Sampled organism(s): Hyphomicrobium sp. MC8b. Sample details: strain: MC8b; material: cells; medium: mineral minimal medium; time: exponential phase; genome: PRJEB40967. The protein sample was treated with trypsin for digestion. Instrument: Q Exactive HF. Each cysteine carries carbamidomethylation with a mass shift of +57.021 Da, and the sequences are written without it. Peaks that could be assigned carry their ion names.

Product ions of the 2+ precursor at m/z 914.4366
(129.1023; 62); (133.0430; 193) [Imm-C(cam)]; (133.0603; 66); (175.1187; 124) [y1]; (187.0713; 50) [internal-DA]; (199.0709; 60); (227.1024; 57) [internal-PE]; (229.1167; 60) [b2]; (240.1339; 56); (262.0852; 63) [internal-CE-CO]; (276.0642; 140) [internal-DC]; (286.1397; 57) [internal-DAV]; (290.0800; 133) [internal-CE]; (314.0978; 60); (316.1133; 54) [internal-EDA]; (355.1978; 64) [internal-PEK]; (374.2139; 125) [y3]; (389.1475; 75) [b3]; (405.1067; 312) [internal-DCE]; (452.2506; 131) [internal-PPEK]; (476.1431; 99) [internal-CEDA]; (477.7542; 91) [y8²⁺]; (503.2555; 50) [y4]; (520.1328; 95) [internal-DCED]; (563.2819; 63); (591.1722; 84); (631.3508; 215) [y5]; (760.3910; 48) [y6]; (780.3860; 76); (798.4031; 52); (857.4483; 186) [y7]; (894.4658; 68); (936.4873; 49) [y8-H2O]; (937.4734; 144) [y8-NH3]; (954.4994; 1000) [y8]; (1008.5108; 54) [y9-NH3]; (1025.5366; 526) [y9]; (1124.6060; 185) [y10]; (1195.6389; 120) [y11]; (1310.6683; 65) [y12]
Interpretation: LDCEDAVAPPEKEQAR, probability 0.99
Calculated monoisotopic mass: 1826.8469 Da; Bond coverage: 13 of 15; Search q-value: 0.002; Measured neutral mass: 1826.859 Da; Termini: one end was not made by the enzyme; Residues whose order the peaks leave open: L1-D2, Q14-A15